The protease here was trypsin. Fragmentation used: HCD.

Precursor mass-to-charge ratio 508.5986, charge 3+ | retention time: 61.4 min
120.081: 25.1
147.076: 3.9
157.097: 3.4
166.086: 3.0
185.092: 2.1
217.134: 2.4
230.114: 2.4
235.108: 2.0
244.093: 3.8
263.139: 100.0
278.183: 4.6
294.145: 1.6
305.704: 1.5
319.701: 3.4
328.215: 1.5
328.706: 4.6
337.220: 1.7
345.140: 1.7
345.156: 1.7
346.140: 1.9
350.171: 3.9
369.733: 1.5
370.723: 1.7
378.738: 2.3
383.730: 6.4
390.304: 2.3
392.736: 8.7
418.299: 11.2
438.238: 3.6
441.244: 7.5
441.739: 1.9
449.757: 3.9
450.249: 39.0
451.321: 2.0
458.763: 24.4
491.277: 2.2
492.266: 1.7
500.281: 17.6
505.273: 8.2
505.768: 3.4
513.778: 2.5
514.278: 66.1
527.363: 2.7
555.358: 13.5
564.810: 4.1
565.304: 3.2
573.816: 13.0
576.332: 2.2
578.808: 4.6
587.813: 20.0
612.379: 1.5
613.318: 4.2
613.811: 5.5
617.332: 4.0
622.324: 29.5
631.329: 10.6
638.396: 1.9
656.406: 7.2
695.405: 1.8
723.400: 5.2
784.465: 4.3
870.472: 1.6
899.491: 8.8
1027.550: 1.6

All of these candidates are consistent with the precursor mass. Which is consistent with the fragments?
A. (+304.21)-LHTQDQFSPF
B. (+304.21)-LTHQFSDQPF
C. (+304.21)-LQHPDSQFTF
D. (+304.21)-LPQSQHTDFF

(+304.21)-LHTQDQFSPF, choice A. The number of matched b and y ions is 16 for A, 8 for B, 2 for C and 2 for D.

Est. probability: 99%
Explained peaks:
mz,ion
120.081,imm. F
157.097,internal SP-28
166.086,y(1)
185.092,internal SP
230.114,internal TQ
235.108,internal FS
244.093,internal QD
263.139,y(2)
278.183,b(2)^2
319.701,b(3)-18^2
328.706,b(3)^2
345.140,internal TQD
350.171,y(3)
383.730,b(4)-18^2
390.304,a(1)
392.736,b(4)^2
418.299,b(1)
441.244,b(5)-18^2
441.739,b(5)-17^2
450.249,b(5)^2
505.273,b(6)-18^2
505.768,b(6)-17^2
514.278,b(6)^2
527.363,a(2)
555.358,b(2)
578.808,b(7)-18^2
587.813,b(7)^2
622.324,b(8)-18^2
631.329,b(8)^2
638.396,b(3)-18
656.406,b(3)
784.465,b(4)
899.491,b(5)
1027.550,b(6)